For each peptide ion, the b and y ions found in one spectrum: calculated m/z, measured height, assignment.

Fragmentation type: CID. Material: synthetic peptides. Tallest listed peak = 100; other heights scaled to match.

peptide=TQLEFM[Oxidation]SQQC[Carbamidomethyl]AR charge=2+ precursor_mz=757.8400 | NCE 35
m/z=1043.440, int=100, assignment=y8
m/z=749.336, int=90, assignment=y6
m/z=643.287, int=72, assignment=y10^2
m/z=1285.566, int=67, assignment=y10
m/z=896.371, int=54, assignment=y7
m/z=1172.482, int=53, assignment=y9
m/z=534.245, int=50, assignment=y4
m/z=406.187, int=33, assignment=y3
m/z=472.240, int=27, assignment=b4
m/z=662.304, int=21, assignment=y5
m/z=1109.493, int=20, assignment=b9
m/z=981.435, int=19, assignment=b8
m/z=230.114, int=18, assignment=b2
m/z=1340.561, int=15, assignment=b11
m/z=343.198, int=15, assignment=b3
m/z=619.309, int=13, assignment=b5
m/z=522.224, int=10, assignment=y8^2
m/z=1269.524, int=9, assignment=b10
m/z=853.376, int=7, assignment=b7
m/z=707.316, int=7, assignment=y11^2
m/z=246.156, int=6, assignment=y2
m/z=766.344, int=4, assignment=b6
m/z=586.745, int=1, assignment=y9^2
m/z=375.172, int=1, assignment=y6^2
m/z=448.689, int=1, assignment=y7^2

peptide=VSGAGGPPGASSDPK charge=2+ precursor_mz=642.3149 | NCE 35
m/z=1040.464, int=100, assignment=b13
m/z=1040.501, int=100, assignment=y12
m/z=855.421, int=79, assignment=y9
m/z=244.129, int=43, assignment=b3
m/z=244.166, int=43, assignment=y2
m/z=969.464, int=39, assignment=y11
m/z=623.315, int=33, assignment=b8
m/z=549.265, int=25, assignment=y13^2
m/z=912.442, int=24, assignment=y10
m/z=838.405, int=15, assignment=b11
m/z=592.781, int=11, assignment=y14^2
m/z=429.209, int=11, assignment=b6
m/z=533.257, int=10, assignment=y5
m/z=758.368, int=10, assignment=y8
m/z=604.294, int=8, assignment=y6
m/z=428.214, int=7, assignment=y9^2
m/z=315.166, int=6, assignment=b4
m/z=751.373, int=6, assignment=b10
m/z=661.315, int=6, assignment=y7
m/z=1097.522, int=5, assignment=y13
m/z=520.754, int=4, assignment=y12^2
m/z=372.188, int=4, assignment=b5
m/z=485.235, int=3, assignment=y11^2
m/z=446.225, int=3, assignment=y4
m/z=1137.517, int=2, assignment=b14
m/z=680.336, int=2, assignment=b9
m/z=526.262, int=2, assignment=b7
m/z=925.437, int=1, assignment=b12
m/z=331.161, int=1, assignment=y7^2
m/z=359.193, int=1, assignment=y3
m/z=187.108, int=1, assignment=b2
m/z=1184.554, int=1, assignment=y14
m/z=379.688, int=1, assignment=y8^2

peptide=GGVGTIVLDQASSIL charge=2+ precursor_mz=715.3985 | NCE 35
m/z=584.340, int=100, assignment=b7
m/z=697.424, int=59, assignment=b8
m/z=846.457, int=13, assignment=y8
m/z=733.373, int=13, assignment=y7
m/z=1185.611, int=11, assignment=b13
m/z=945.525, int=10, assignment=y9
m/z=1098.579, int=8, assignment=b12
m/z=1011.547, int=7, assignment=b11
m/z=245.186, int=6, assignment=y2
m/z=485.272, int=5, assignment=b6
m/z=618.346, int=4, assignment=y6
m/z=812.451, int=4, assignment=b9
m/z=940.510, int=4, assignment=b10
m/z=490.287, int=3, assignment=y5
m/z=1058.609, int=3, assignment=y10
m/z=372.188, int=2, assignment=b5
m/z=1298.695, int=2, assignment=b14
m/z=1216.678, int=2, assignment=y12
m/z=332.218, int=2, assignment=y3
m/z=419.250, int=2, assignment=y4
m/z=214.119, int=1, assignment=b3
m/z=271.140, int=1, assignment=b4
m/z=1159.657, int=1, assignment=y11

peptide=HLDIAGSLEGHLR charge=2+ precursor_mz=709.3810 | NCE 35
m/z=1167.612, int=100, assignment=y11
m/z=939.501, int=73, assignment=y9
m/z=868.464, int=69, assignment=y8
m/z=1052.585, int=41, assignment=y10
m/z=251.150, int=27, assignment=b2
m/z=550.298, int=26, assignment=b5
m/z=482.283, int=24, assignment=y4
m/z=479.261, int=21, assignment=b4
m/z=366.177, int=19, assignment=b3
m/z=936.479, int=14, assignment=b9
m/z=611.326, int=14, assignment=y5
m/z=640.852, int=12, assignment=y12^2
m/z=811.442, int=11, assignment=y7
m/z=1280.696, int=11, assignment=y12
m/z=724.410, int=10, assignment=y6
m/z=694.352, int=9, assignment=b7
m/z=1243.643, int=7, assignment=b12
m/z=607.320, int=6, assignment=b6
m/z=807.436, int=5, assignment=b8
m/z=1130.559, int=5, assignment=b11
m/z=304.164, int=5, assignment=b6^2
m/z=993.500, int=4, assignment=b10
m/z=526.796, int=4, assignment=y10^2
m/z=584.309, int=3, assignment=y11^2
m/z=288.203, int=3, assignment=y2
m/z=425.262, int=3, assignment=y3
m/z=470.254, int=2, assignment=y9^2
m/z=622.325, int=2, assignment=b12^2
m/z=434.735, int=1, assignment=y8^2
m/z=565.783, int=1, assignment=b11^2
m/z=497.254, int=1, assignment=b10^2
m/z=406.225, int=1, assignment=y7^2
m/z=404.222, int=1, assignment=b8^2

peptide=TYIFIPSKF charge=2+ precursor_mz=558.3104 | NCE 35
m/z=478.266, int=100, assignment=y4
m/z=851.503, int=92, assignment=y7
m/z=738.419, int=76, assignment=y6
m/z=265.118, int=60, assignment=b2
m/z=638.355, int=51, assignment=b5
m/z=378.202, int=31, assignment=b3
m/z=591.350, int=27, assignment=y5
m/z=525.271, int=23, assignment=b4
m/z=950.535, int=11, assignment=b8
m/z=426.255, int=8, assignment=y7^2
m/z=166.086, int=3, assignment=y1
m/z=475.771, int=3, assignment=b8^2
m/z=822.440, int=2, assignment=b7
m/z=294.181, int=2, assignment=y2
m/z=381.213, int=2, assignment=y3
m/z=735.408, int=2, assignment=b6
m/z=1014.566, int=1, assignment=y8
m/z=296.179, int=1, assignment=y5^2
m/z=369.713, int=1, assignment=y6^2

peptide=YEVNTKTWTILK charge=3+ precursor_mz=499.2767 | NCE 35
m/z=602.358, int=100, assignment=y10^2
m/z=666.880, int=44, assignment=y11^2
m/z=293.113, int=25, assignment=b2
m/z=552.824, int=13, assignment=y9^2
m/z=761.456, int=7, assignment=y6
m/z=474.329, int=4, assignment=y4
m/z=660.408, int=3, assignment=y5
m/z=381.231, int=3, assignment=y6^2
m/z=392.182, int=2, assignment=b3
m/z=607.272, int=1, assignment=b5
m/z=260.197, int=1, assignment=y2
m/z=147.113, int=1, assignment=y1
m/z=735.367, int=1, assignment=b6
m/z=445.279, int=1, assignment=y7^2
m/z=373.281, int=1, assignment=y3
m/z=368.187, int=1, assignment=b6^2
m/z=990.598, int=1, assignment=y8
m/z=889.551, int=1, assignment=y7
m/z=562.275, int=1, assignment=b9^2
m/z=675.359, int=1, assignment=b11^2
m/z=836.415, int=1, assignment=b7
m/z=511.751, int=1, assignment=b8^2
m/z=418.711, int=1, assignment=b7^2
m/z=330.708, int=1, assignment=y5^2
m/z=506.225, int=1, assignment=b4
m/z=1236.626, int=1, assignment=b10
m/z=618.817, int=1, assignment=b10^2
m/z=187.144, int=1, assignment=y3^2
m/z=1123.542, int=1, assignment=b9
m/z=1104.641, int=1, assignment=y9
m/z=237.668, int=1, assignment=y4^2
m/z=1022.494, int=1, assignment=b8

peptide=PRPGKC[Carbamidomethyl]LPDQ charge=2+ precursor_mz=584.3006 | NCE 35
m/z=511.266, int=100, assignment=b9^2
m/z=809.445, int=47, assignment=b7
m/z=254.161, int=30, assignment=b2
m/z=359.156, int=29, assignment=y3
m/z=914.440, int=28, assignment=y8
m/z=536.330, int=12, assignment=b5
m/z=1021.525, int=9, assignment=b9
m/z=405.226, int=7, assignment=b7^2
m/z=472.240, int=6, assignment=y4
m/z=453.753, int=5, assignment=b8^2
m/z=262.103, int=4, assignment=y2
m/z=632.271, int=1, assignment=y5
m/z=696.361, int=1, assignment=b6
m/z=408.235, int=1, assignment=b4
m/z=906.498, int=1, assignment=b8
m/z=409.197, int=1, assignment=y7^2
m/z=457.724, int=1, assignment=y8^2
m/z=348.684, int=1, assignment=b6^2
m/z=817.387, int=1, assignment=y7
m/z=351.214, int=1, assignment=b3
m/z=760.366, int=1, assignment=y6
m/z=1070.541, int=1, assignment=y9

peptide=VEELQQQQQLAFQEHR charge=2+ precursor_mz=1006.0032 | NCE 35
m/z=787.385, int=100, assignment=y6
m/z=716.347, int=93, assignment=y5
m/z=900.469, int=51, assignment=y7
m/z=441.220, int=43, assignment=y3
m/z=827.426, int=39, assignment=y13^2
m/z=1284.644, int=30, assignment=y10
m/z=1295.659, int=29, assignment=b11
m/z=1836.887, int=27, assignment=b15
m/z=1156.586, int=25, assignment=y9
m/z=1224.622, int=22, assignment=b10
m/z=770.884, int=22, assignment=y12^2
m/z=1028.527, int=20, assignment=y8
m/z=1442.727, int=20, assignment=b12
m/z=569.279, int=18, assignment=y4
m/z=727.362, int=16, assignment=b6
m/z=1412.703, int=14, assignment=y11
m/z=855.421, int=14, assignment=b7
m/z=983.479, int=12, assignment=b8
m/z=358.161, int=12, assignment=b3
m/z=599.304, int=10, assignment=b5
m/z=471.245, int=9, assignment=b4
m/z=918.947, int=8, assignment=b15^2
m/z=1570.786, int=8, assignment=b13
m/z=1111.538, int=6, assignment=b9
m/z=312.178, int=5, assignment=y2
m/z=1699.829, int=4, assignment=b14

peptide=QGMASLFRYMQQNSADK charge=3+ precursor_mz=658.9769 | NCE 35
m/z=794.383, int=100, assignment=y13^2
m/z=694.325, int=94, assignment=y11^2
m/z=829.901, int=75, assignment=y14^2
m/z=750.867, int=66, assignment=y12^2
m/z=895.422, int=65, assignment=y15^2
m/z=620.791, int=47, assignment=y10^2
m/z=790.369, int=45, assignment=y7
m/z=923.932, int=24, assignment=y16^2
m/z=534.252, int=21, assignment=y5
m/z=857.395, int=12, assignment=b15^2
m/z=420.209, int=11, assignment=y4
m/z=914.909, int=9, assignment=b16^2
m/z=542.740, int=9, assignment=y9^2
m/z=317.128, int=7, assignment=b3
m/z=527.761, int=7, assignment=b9^2
m/z=262.140, int=7, assignment=y2
m/z=593.281, int=6, assignment=b10^2
m/z=721.339, int=6, assignment=b12^2
m/z=921.409, int=6, assignment=y8
m/z=395.688, int=6, assignment=y7^2
m/z=735.349, int=5, assignment=b7
m/z=821.877, int=5, assignment=b14^2
m/z=588.281, int=5, assignment=b6
m/z=461.208, int=4, assignment=y8^2
m/z=1084.473, int=4, assignment=y9
m/z=388.165, int=3, assignment=b4
m/z=333.177, int=3, assignment=y3
m/z=778.361, int=3, assignment=b13^2
m/z=662.310, int=2, assignment=y6
m/z=1054.514, int=2, assignment=b9
m/z=475.197, int=2, assignment=b5
m/z=446.229, int=2, assignment=b8^2
m/z=331.659, int=2, assignment=y6^2
m/z=891.451, int=1, assignment=b8
m/z=1185.554, int=1, assignment=b10
m/z=657.310, int=1, assignment=b11^2
m/z=1441.672, int=1, assignment=b12
m/z=186.087, int=1, assignment=b2

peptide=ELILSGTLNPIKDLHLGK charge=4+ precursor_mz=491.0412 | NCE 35
m/z=535.982, int=100, assignment=y15^3
m/z=469.277, int=88, assignment=y13^3
m/z=469.302, int=88, assignment=b4
m/z=498.288, int=55, assignment=y14^3
m/z=284.184, int=4, assignment=y5^2
m/z=416.587, int=4, assignment=y11^3
m/z=567.835, int=4, assignment=y10^2
m/z=703.412, int=4, assignment=y13^2
m/z=674.901, int=4, assignment=y12^2
m/z=624.377, int=3, assignment=y11^2
m/z=450.270, int=3, assignment=y12^3
m/z=510.814, int=3, assignment=y9^2
m/z=746.928, int=2, assignment=y14^2
m/z=378.893, int=2, assignment=y10^3
m/z=697.898, int=1, assignment=b13^2
m/z=340.878, int=1, assignment=y9^3
m/z=454.277, int=1, assignment=y4
m/z=243.134, int=1, assignment=b2
m/z=682.388, int=1, assignment=y6
m/z=810.483, int=1, assignment=y7
m/z=405.745, int=1, assignment=y7^2
m/z=462.287, int=1, assignment=y8^2
m/z=317.218, int=1, assignment=y3
m/z=228.134, int=1, assignment=y6^3
m/z=356.218, int=1, assignment=b3
m/z=204.134, int=1, assignment=y2
m/z=754.440, int=1, assignment=b14^2
m/z=613.356, int=1, assignment=b6
m/z=605.684, int=1, assignment=b17^3
m/z=923.567, int=1, assignment=y8
m/z=611.372, int=1, assignment=y17^3
m/z=803.470, int=1, assignment=y15^2
m/z=308.527, int=1, assignment=y8^3
m/z=827.487, int=1, assignment=b8
m/z=556.334, int=1, assignment=b5
m/z=714.403, int=1, assignment=b7
m/z=147.113, int=1, assignment=y1
m/z=640.385, int=1, assignment=b12^2
m/z=1020.620, int=1, assignment=y9
m/z=159.113, int=1, assignment=y3^2
m/z=941.530, int=1, assignment=b9
m/z=879.512, int=1, assignment=b16^2
m/z=1134.663, int=1, assignment=y10
m/z=1151.667, int=1, assignment=b11
m/z=189.792, int=1, assignment=y5^3
m/z=822.970, int=1, assignment=b15^2
m/z=916.554, int=1, assignment=y17^2

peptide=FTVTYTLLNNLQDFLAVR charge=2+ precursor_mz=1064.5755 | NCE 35
m/z=1189.632, int=100, assignment=y10
m/z=1302.716, int=65, assignment=y11
m/z=848.462, int=62, assignment=y7
m/z=720.404, int=49, assignment=y6
m/z=1075.589, int=41, assignment=y9
m/z=345.224, int=39, assignment=y3
m/z=605.377, int=35, assignment=y5
m/z=458.309, int=29, assignment=y4
m/z=961.547, int=28, assignment=y8
m/z=1415.801, int=26, assignment=y12
m/z=939.519, int=23, assignment=b8
m/z=1280.688, int=21, assignment=b11
m/z=1516.848, int=21, assignment=y13
m/z=1954.032, int=15, assignment=b17
m/z=1053.562, int=15, assignment=b9
m/z=1408.747, int=15, assignment=b12
m/z=940.517, int=14, assignment=y16^2
m/z=1783.927, int=13, assignment=b15
m/z=595.320, int=12, assignment=y10^2
m/z=1167.604, int=11, assignment=b10
m/z=708.404, int=10, assignment=y12^2
m/z=840.459, int=9, assignment=y14^2
m/z=826.435, int=9, assignment=b7
m/z=713.350, int=9, assignment=b6
m/z=1670.842, int=8, assignment=b14
m/z=1523.774, int=8, assignment=b13
m/z=449.239, int=8, assignment=b4
m/z=890.983, int=7, assignment=y15^2
m/z=612.303, int=7, assignment=b5
m/z=1854.964, int=6, assignment=b16
m/z=538.298, int=5, assignment=y9^2
m/z=1679.911, int=4, assignment=y14
m/z=1780.959, int=1, assignment=y15
m/z=348.192, int=1, assignment=b3

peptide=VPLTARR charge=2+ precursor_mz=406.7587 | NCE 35
m/z=357.224, int=100, assignment=y6^2
m/z=638.398, int=16, assignment=b6
m/z=175.119, int=14, assignment=y1
m/z=503.305, int=9, assignment=y4
m/z=308.698, int=9, assignment=y5^2
m/z=616.389, int=7, assignment=y5
m/z=310.213, int=5, assignment=b3
m/z=197.128, int=4, assignment=b2
m/z=252.156, int=3, assignment=y4^2
m/z=713.442, int=2, assignment=y6
m/z=482.297, int=2, assignment=b5
m/z=331.220, int=1, assignment=y2
m/z=402.257, int=1, assignment=y3
m/z=411.260, int=1, assignment=b4
m/z=319.703, int=1, assignment=b6^2

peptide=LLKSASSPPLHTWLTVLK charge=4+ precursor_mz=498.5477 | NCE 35
m/z=652.890, int=100, assignment=y11^2
m/z=604.364, int=50, assignment=y10^2
m/z=696.406, int=17, assignment=y12^2
m/z=687.404, int=15, assignment=b7
m/z=464.606, int=12, assignment=y12^3
m/z=344.205, int=7, assignment=b7^2
m/z=600.372, int=7, assignment=b6
m/z=227.175, int=6, assignment=b2
m/z=430.766, int=4, assignment=y7^2
m/z=573.397, int=3, assignment=y5
m/z=513.340, int=3, assignment=b5
m/z=441.258, int=2, assignment=b9^2
m/z=392.732, int=2, assignment=b8^2
m/z=566.330, int=2, assignment=b11^2
m/z=818.956, int=2, assignment=y15^2
m/z=300.689, int=2, assignment=b6^2
m/z=555.837, int=2, assignment=y9^2
m/z=460.313, int=2, assignment=y4
m/z=616.854, int=2, assignment=b12^2
m/z=577.998, int=2, assignment=b16^3
m/z=442.302, int=2, assignment=b4
m/z=377.889, int=2, assignment=b11^3
m/z=860.524, int=1, assignment=y7
m/z=759.476, int=1, assignment=y6
m/z=473.598, int=1, assignment=b13^3
m/z=403.245, int=1, assignment=y10^3
m/z=411.571, int=1, assignment=b12^3
m/z=257.173, int=1, assignment=b5^2
m/z=511.293, int=1, assignment=b14^3
m/z=260.197, int=1, assignment=y2
m/z=333.199, int=1, assignment=y8^3
m/z=370.894, int=1, assignment=y9^3
m/z=546.307, int=1, assignment=y15^3
m/z=866.493, int=1, assignment=b16^2
m/z=359.265, int=1, assignment=y3
m/z=287.202, int=1, assignment=y5^2
m/z=355.270, int=1, assignment=b3
m/z=766.435, int=1, assignment=b14^2
m/z=709.893, int=1, assignment=b13^2
m/z=380.242, int=1, assignment=y6^2
m/z=775.440, int=1, assignment=y14^2
m/z=517.296, int=1, assignment=y14^3
m/z=147.113, int=1, assignment=y1
m/z=230.660, int=1, assignment=y4^2
m/z=493.617, int=1, assignment=y13^3
m/z=499.295, int=1, assignment=y8^2
m/z=997.583, int=1, assignment=y8
m/z=881.509, int=1, assignment=b9
m/z=180.136, int=1, assignment=y3^2
m/z=784.456, int=1, assignment=b8
m/z=1207.720, int=1, assignment=y10
m/z=1232.700, int=1, assignment=b12
m/z=994.593, int=1, assignment=b10
m/z=1110.667, int=1, assignment=y9
m/z=178.139, int=1, assignment=b3^2